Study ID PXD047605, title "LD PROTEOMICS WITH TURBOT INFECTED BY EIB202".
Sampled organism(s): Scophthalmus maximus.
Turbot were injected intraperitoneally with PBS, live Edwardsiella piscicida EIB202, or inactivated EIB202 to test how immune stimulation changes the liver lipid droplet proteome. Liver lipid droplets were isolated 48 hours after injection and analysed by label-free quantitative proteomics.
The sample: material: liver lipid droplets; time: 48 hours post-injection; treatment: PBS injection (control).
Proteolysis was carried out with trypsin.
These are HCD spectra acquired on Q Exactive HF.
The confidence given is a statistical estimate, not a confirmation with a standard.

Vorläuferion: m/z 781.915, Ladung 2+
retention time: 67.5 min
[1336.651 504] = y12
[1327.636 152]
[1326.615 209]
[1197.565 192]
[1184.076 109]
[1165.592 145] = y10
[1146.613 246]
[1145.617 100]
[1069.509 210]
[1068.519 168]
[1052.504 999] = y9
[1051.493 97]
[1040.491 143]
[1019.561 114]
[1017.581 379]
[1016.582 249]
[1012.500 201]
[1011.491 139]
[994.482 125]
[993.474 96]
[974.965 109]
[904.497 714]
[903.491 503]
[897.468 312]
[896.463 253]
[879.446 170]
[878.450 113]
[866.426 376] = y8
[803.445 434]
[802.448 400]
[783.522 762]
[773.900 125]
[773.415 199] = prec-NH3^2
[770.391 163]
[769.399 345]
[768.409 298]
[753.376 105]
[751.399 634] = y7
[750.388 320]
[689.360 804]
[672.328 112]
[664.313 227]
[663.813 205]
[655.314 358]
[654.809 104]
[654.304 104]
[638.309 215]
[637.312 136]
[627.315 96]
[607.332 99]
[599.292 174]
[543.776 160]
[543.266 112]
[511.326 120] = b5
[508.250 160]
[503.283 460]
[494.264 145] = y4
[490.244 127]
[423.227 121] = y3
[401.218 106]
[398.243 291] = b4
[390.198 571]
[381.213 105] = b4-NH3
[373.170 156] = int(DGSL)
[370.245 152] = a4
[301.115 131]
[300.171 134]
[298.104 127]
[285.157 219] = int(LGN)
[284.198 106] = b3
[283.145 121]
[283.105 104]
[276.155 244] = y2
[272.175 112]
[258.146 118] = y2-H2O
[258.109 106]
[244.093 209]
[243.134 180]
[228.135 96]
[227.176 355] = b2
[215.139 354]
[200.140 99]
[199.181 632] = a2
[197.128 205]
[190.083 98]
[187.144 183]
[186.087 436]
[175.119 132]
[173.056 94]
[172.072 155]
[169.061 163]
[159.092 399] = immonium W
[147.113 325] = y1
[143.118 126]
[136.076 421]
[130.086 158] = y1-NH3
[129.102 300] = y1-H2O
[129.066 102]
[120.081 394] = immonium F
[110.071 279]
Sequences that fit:
  ILGNIWDGSLAFEK [0.99]
Modifications: none
Elemental formula: C73H111N17O21
Intensity explained: 30%
Residues whose order the peaks leave open: G8-L10
Likely co-fragmented peptide: ELQHFLQDGQELTLWINEK, charge 3, m/z 781.07; its peaks: b2 243.13, y3 390.20, y4 503.28, b4 508.25, y5 689.36, b6 768.41, y6 802.45, b7 896.46, y7 903.49, b8 1011.49, y8 1016.58, b9 1068.52, y9 1145.62